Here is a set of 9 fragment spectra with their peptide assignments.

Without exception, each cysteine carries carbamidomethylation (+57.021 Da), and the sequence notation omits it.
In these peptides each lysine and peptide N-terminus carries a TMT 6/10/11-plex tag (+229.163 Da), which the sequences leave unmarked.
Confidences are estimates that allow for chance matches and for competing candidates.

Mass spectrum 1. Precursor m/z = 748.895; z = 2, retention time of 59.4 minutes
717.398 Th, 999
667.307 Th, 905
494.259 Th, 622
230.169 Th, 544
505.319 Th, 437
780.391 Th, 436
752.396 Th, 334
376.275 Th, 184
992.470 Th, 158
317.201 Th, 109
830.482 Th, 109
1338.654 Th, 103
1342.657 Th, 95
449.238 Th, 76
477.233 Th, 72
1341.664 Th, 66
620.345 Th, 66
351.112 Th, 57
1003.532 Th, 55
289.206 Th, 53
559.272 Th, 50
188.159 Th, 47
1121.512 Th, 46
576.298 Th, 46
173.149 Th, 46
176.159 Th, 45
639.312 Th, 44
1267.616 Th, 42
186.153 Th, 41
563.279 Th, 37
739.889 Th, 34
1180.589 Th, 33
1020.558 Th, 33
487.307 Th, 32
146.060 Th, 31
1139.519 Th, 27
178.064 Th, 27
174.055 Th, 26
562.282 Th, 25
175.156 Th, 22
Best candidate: SCW[+3.9949]IPDEK
Confidence in the match: probable, 90%
Explained intensity: 78% | Backbone bonds with an ion: 7 of 7
What each peak is: 230.169 (whole tag), 289.206 (a1), 317.201 (b1), 351.112 (internal CW[+3.9949]), 376.275 (y1), 449.238 (a2), 477.233 (b2), 487.307 (y2-H2O), 505.319 (y2), 620.345 (y3), 639.312 (a3), 667.307 (b3), 717.398 (y4), 739.889 (parent-H2O++), 752.396 (a4), 780.391 (b4), 830.482 (y5), 992.470 (b6), 1003.532 (y6-NH3), 1020.558 (y6), 1121.512 (b7), 1180.589 (y7)

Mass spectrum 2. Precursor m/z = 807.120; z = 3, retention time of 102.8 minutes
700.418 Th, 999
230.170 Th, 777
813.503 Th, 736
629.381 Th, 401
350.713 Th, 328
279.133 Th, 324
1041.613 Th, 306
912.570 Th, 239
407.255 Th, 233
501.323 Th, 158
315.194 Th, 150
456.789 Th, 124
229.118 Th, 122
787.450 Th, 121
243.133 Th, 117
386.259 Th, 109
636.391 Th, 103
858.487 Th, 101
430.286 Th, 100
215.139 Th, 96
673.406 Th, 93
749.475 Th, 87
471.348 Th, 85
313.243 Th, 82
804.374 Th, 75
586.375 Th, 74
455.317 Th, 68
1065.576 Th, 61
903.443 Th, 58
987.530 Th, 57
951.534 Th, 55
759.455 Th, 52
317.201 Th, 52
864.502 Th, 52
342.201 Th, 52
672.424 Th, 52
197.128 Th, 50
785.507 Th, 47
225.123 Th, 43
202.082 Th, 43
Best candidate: SIAQALVELEANSDLKPY
Confidence in the match: secure, 99%
Explained intensity: 78% | Backbone bonds with an ion: 14 of 17
What each peak is: 202.082 (internal NS), 215.139 (internal EL-CO), 225.123 (internal EL-H2O), 229.118 (internal VE), 230.170 (whole tag), 243.133 (internal EL), 279.133 (y2), 317.201 (b1), 342.201 (internal LVE), 430.286 (b2), 455.317 (internal KP), 471.348 (internal LK), 501.323 (b3), 586.375 (internal DLK), 629.381 (b4), 636.391 (y3), 672.424 (a5), 673.406 (internal SDLK), 700.418 (b5), 749.475 (y4), 785.507 (a6), 813.503 (b6), 864.502 (y5), 912.570 (b7), 951.534 (y6), 1041.613 (b8), 1065.576 (y7)

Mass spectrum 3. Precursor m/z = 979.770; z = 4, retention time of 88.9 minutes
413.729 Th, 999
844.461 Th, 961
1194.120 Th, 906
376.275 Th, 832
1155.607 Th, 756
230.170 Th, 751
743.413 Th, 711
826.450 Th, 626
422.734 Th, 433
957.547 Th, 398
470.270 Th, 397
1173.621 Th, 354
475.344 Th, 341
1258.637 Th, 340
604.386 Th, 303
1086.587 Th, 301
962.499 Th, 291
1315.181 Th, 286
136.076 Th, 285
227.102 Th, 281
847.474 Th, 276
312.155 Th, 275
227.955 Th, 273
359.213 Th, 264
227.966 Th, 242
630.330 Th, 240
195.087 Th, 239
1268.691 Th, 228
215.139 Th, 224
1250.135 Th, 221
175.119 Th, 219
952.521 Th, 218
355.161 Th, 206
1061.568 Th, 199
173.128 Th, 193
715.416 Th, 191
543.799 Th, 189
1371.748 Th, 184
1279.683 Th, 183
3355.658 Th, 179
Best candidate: EPSSLTLESIIEPEQEEVKEQVDQDEVK via the M+1 peak
Confidence in the match: secure, 99%
Explained intensity: 71% | Backbone bonds with an ion: 17 of 27
What each peak is: 215.139 (internal LT), 227.102 (internal EP), 230.170 (whole tag), 355.161 (internal PEQ), 359.213 (b1), 376.275 (y1), 475.344 (y2), 604.386 (y3), 630.330 (b4), 715.416 (a5), 743.413 (b5), 826.450 (b6-H2O), 844.461 (b6), 847.474 (y5), 952.521 (y12++), 957.547 (b7), 962.499 (y6), 1061.568 (y7), 1086.587 (b8), 1155.607 (b9-H2O), 1173.621 (b9), 1194.120 (y16++), 1250.135 (y17-NH3++), 1258.637 (y17++), 1268.691 (b10-H2O), 1315.181 (y18++)

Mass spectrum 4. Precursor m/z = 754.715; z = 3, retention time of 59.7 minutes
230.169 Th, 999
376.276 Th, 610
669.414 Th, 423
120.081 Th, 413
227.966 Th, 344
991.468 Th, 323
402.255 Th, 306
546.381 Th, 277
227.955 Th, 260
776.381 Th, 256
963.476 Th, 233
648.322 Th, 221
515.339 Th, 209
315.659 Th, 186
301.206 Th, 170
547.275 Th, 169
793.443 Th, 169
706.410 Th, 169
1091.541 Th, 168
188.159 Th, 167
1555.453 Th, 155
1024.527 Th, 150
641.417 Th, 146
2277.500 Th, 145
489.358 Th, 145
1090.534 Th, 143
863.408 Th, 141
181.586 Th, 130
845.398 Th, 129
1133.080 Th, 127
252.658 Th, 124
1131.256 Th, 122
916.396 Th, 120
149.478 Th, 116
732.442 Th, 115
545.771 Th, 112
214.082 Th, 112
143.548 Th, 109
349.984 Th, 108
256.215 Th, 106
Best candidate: MGETQSQVFSSGSCGIK via the M+1 peak
Confidence in the match: secure, 99%
Explained intensity: 55% | Backbone bonds with an ion: 12 of 16
What each peak is: 120.081 (imm(F)), 230.169 (whole tag), 376.276 (y1), 489.358 (y2), 546.381 (y3), 547.275 (b3), 648.322 (b4), 706.410 (y4), 776.381 (b5), 793.443 (y5), 845.398 (b6-H2O), 863.408 (b6), 963.476 (a7), 991.468 (b7), 1024.527 (y8), 1090.534 (b8), 1091.541 (b8 M+1)

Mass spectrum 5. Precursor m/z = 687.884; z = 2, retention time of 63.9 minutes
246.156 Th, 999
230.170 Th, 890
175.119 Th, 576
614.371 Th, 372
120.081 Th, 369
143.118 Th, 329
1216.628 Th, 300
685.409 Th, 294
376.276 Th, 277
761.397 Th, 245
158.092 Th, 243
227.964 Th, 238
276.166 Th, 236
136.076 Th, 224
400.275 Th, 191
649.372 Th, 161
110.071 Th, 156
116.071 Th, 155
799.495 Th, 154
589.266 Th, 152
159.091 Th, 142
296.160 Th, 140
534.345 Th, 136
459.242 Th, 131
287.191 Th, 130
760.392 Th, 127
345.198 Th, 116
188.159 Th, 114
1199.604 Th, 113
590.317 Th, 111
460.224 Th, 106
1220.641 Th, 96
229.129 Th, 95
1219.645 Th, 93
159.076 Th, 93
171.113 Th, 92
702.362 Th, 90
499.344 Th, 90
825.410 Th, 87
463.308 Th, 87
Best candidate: GLVDAITNDAR via the M+1 peak
Confidence in the match: secure, 99%
Explained intensity: 49% | Backbone bonds with an ion: 7 of 10
What each peak is: 158.092 (y1-NH3), 175.119 (y1), 229.129 (y2-NH3), 230.170 (whole tag), 246.156 (y2), 287.191 (b1), 400.275 (b2), 499.344 (b3), 614.371 (b4), 685.409 (b5), 760.392 (y7), 761.397 (y7 M+1)

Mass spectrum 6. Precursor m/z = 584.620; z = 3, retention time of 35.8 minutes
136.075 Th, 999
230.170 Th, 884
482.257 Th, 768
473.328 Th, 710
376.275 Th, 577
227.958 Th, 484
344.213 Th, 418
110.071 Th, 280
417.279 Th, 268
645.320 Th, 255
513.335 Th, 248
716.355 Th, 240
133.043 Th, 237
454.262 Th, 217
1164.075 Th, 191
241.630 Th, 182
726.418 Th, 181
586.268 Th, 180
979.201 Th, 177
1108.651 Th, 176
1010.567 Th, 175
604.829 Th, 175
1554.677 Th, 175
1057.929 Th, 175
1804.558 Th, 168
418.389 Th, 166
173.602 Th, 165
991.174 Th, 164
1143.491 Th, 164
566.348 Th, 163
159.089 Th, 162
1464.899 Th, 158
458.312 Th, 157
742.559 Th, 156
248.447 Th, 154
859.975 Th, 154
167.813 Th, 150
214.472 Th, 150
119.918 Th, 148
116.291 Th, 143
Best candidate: DHYAQCNCPK via the M+1 peak
Confidence in the match: secure, 98%
Explained intensity: 49% | Backbone bonds with an ion: 5 of 9
What each peak is: 110.071 (imm(H)), 133.043 (imm(C(cam))), 136.075 (imm(Y)), 230.170 (whole tag), 241.630 (b2++), 376.275 (y1), 454.262 (a2), 473.328 (y2), 482.257 (b2), 645.320 (b3), 716.355 (b4)

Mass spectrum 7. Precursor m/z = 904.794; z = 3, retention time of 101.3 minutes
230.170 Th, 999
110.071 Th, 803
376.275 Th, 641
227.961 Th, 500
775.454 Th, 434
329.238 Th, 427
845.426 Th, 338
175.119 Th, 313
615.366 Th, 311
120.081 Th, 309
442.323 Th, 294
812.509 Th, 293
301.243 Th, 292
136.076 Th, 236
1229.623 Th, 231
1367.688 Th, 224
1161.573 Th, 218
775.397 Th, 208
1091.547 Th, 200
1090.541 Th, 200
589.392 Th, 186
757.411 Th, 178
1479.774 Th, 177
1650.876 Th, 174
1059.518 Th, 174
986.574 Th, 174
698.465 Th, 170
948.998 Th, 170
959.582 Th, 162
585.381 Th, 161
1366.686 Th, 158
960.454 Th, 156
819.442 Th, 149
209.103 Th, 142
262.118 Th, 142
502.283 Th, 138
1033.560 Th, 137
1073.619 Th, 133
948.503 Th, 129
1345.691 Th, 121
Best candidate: SNALCLSDAIAHGLVDGAGWIADR via the M+1 peak
Confidence in the match: probable, 90%
Explained intensity: 45% | Backbone bonds with an ion: 11 of 23
What each peak is: 110.071 (imm(H)), 175.119 (y1), 230.170 (whole tag), 502.283 (b3), 615.366 (b4), 775.397 (b5), 845.426 (y8), 960.454 (y9), 1059.518 (y10), 1090.541 (b8), 1091.547 (b8 M+1), 1161.573 (b9), 1229.623 (y12), 1345.691 (b11), 1366.686 (y13), 1367.688 (y13 M+1)

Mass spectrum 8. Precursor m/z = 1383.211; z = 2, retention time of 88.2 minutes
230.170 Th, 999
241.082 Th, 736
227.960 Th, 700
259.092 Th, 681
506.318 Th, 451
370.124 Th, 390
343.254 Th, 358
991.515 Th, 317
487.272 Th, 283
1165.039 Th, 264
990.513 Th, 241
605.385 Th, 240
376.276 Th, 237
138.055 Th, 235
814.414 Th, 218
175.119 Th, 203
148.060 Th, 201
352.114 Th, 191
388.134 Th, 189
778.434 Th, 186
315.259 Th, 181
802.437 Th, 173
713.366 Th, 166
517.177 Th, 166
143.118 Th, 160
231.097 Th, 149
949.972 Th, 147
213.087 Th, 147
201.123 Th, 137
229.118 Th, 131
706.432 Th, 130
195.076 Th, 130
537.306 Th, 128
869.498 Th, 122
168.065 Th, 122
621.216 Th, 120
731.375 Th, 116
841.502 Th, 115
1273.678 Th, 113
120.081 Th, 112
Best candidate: LYVTYFGGDAASGLEPDLECK via the M+2 peak
Confidence in the match: probable, 85%
Other candidates: another sequence or form - outside chance, 15%
Explained intensity: 37% | Backbone bonds with an ion: 8 of 20
What each peak is: 120.081 (imm(F)), 230.170 (whole tag), 315.259 (a1), 343.254 (b1), 376.276 (y1), 506.318 (b2), 605.385 (b3), 706.432 (b4), 778.434 (y4), 841.502 (a5), 869.498 (b5), 990.513 (y6), 991.515 (y6 M+1)

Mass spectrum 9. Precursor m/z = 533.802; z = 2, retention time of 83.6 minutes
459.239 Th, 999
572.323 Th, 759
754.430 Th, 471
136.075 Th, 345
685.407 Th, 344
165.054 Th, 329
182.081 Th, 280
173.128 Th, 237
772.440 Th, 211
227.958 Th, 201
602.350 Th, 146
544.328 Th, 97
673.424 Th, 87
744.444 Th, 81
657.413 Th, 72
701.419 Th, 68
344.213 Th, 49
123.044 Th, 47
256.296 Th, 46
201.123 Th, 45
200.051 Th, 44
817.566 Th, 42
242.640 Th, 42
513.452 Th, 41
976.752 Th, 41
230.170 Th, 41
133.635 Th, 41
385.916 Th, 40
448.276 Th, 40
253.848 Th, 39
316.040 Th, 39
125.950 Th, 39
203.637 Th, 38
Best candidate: NDLLSLY
Confidence in the match: secure, 99%
Explained intensity: 74% | Backbone bonds with an ion: 6 of 6
What each peak is: 136.075 (imm(Y)), 173.128 (internal LS-CO), 182.081 (y1), 201.123 (internal LS), 230.170 (whole tag), 344.213 (b1), 459.239 (b2), 544.328 (a3), 572.323 (b3), 657.413 (a4), 685.407 (b4), 744.444 (a5), 754.430 (b5-H2O), 772.440 (b5)

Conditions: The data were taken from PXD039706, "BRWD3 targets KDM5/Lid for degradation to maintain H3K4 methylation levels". The sample comes from Drosophila melanogaster. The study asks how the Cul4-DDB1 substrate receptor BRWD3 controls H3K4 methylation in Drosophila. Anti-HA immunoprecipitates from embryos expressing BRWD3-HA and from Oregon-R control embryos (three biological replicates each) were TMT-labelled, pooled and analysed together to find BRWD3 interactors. The sample: material: embryos; time: 18-24 h after egg laying; extract: anti-HA immunoprecipitation; mixed conditions: BRWD3-HA IP and Oregon-R control IP, 3 replicates each. Proteins were digested with trypsin. Fragment spectra were generated by HCD and measured on Orbitrap Fusion.